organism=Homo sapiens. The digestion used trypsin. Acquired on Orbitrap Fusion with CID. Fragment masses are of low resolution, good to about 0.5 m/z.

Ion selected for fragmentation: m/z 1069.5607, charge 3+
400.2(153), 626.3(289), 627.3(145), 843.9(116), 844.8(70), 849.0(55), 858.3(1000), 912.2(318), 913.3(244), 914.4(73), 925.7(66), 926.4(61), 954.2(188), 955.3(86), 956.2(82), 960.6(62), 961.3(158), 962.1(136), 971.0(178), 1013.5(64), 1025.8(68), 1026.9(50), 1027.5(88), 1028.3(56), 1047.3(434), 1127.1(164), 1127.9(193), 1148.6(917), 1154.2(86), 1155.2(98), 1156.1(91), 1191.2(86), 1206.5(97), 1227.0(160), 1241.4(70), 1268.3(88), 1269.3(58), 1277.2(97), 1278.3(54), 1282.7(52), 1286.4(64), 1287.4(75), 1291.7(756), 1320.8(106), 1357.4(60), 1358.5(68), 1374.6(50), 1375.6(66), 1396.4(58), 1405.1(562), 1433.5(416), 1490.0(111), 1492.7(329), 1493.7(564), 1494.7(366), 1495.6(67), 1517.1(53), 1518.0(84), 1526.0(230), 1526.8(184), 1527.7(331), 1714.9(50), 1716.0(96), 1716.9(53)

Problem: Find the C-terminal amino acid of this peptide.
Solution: Residue: arginine (R).

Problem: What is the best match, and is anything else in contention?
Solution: [+229.1629]-LGPASAADTGSEAK[+229.1629]PGALAEGAAEPEPQR, probability 99%

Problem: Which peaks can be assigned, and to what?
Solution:
626.3	y5
1492.7	y15
925.7	y16²⁺
961.3	y17²⁺
1025.8	y18²⁺
1241.4	y23²⁺
1013.5	b9
1714.9	b14
858.3	b14²⁺
971.0	b17²⁺
1027.5	b18²⁺
1127.1	b20²⁺
1191.2	b22²⁺
1227.0	b23²⁺
1517.1	b28²⁺
849.0	b14-H2O²⁺
400.2	y3 or b2
627.3	y5 13C

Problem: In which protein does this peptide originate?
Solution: Telomeric repeat-binding factor 2-interacting protein 1 (TERF2IP, Q9NYB0), residues 101 to 129.

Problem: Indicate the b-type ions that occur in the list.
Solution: b9, b14, b17, b18, b20, b22, b23 and b28.